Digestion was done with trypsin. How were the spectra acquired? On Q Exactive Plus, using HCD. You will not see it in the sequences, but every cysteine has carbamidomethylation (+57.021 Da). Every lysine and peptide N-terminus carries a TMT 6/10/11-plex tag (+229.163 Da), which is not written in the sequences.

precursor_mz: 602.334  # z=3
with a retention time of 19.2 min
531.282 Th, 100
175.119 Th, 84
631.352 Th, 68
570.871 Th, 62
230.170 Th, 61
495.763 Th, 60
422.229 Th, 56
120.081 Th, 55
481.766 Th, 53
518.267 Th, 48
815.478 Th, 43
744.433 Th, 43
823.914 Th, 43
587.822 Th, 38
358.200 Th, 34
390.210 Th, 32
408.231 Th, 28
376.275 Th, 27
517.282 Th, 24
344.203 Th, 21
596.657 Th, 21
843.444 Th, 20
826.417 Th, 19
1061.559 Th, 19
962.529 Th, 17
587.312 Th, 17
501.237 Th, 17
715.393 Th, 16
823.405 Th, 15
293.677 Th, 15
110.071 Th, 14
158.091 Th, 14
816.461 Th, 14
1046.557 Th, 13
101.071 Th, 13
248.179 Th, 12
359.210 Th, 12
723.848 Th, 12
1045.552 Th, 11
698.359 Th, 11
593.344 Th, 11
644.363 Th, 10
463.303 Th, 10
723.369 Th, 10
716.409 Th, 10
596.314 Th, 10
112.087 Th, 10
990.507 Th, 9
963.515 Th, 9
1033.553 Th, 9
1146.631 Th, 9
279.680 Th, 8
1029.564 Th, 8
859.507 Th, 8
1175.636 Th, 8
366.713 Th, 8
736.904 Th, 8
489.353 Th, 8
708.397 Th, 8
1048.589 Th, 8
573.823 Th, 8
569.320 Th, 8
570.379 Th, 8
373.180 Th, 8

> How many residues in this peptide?
A total of 14 residues.

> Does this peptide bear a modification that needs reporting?
None to report.

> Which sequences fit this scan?
RAEEQFALLQGSAR [99%]

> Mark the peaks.
531.282 = b_7^2+, 175.119 = y_1, 631.352 = y_6, 230.170 = whole tag, 495.763 = b_6^2+, 422.229 = b_5^2+, 120.081 = F immonium, 481.766 = y_9^2+, 518.267 = y_5, 815.478 = y_8, 744.433 = y_7, 587.822 = b_8^2+, 358.200 = b_4^2+, 390.210 = y_4, 596.657 = precursor-NH3^3+, 843.444 = b_5, 826.417 = b_5-NH3, 1061.559 = b_7, 962.529 = y_9, 501.237 = y_5-NH3, 715.393 = b_4, 293.677 = b_3^2+, 158.091 = y_1-NH3, 101.071 = Q immonium, 698.359 = b_4-NH3, 644.363 = b_9^2+, 112.087 = R-NH3 immonium, 990.507 = b_6, 736.904 = b_11^2+, 708.397 = b_10^2+, 569.320 = b_3-NH3, 373.180 = y_4-NH3

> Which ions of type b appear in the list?
b3, b4, b5, b6, b7, b8, b9, b10 and b11.